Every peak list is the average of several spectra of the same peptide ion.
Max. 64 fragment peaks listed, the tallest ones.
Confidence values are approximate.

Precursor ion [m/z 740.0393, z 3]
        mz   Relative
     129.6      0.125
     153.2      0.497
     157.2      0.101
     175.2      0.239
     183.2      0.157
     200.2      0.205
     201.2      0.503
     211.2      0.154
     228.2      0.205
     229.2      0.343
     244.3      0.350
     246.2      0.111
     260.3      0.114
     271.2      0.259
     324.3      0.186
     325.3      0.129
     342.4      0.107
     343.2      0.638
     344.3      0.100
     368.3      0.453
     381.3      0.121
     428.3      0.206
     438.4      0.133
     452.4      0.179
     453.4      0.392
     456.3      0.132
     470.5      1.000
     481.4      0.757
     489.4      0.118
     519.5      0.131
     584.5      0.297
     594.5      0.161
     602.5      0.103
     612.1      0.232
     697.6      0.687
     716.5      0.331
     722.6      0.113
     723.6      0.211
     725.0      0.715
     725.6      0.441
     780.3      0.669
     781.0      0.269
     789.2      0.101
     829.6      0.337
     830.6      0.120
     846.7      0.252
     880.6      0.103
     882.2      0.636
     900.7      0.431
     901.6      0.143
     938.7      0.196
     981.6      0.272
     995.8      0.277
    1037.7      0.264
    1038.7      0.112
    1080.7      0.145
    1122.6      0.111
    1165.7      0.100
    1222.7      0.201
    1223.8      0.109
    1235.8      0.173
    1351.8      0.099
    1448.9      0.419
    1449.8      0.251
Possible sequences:
#1 PMNIADQPEGGAHALNINSLR - very strong
Modified residues: none
Formula: C93H152N30O31S
Calculated mass: 2217.0960 Da
Share of listed intensity explained: 50%
Backbone bonds with an ion: 16 of 20
Order not fixed by the main ion series: P1-M2, G11-A12, N18-L20
Fragment ions:
725.0  y14++
343.2  b3
882.2  y17++
201.2  a2
900.7  y8
1448.9  y14
229.2  b2
829.6  y7
716.5  y6
584.5  y5-H2O
995.8  y19++
1037.7  y9
271.2  y2-NH3
846.7  y16++
1449.8  y14 13C
175.2  y1
612.1  y12++
428.3  a4
1222.7  y12
938.7  y18++
211.2  b2-H2O
901.6  y8 13C
438.4  b4-H2O
456.3  b4
519.5  y9++
830.6  y7 13C
489.4  y4
1038.7  y9 13C
1223.8  y12 13C
602.5  y5
157.2  y1-H2O
789.2  y15++
1165.7  y11
1351.8  y13

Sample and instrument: The sample material stems from Zea mays. Fragmentation technique: HCD. Low-resolution MS/MS; allow 0.5 m/z on fragment masses.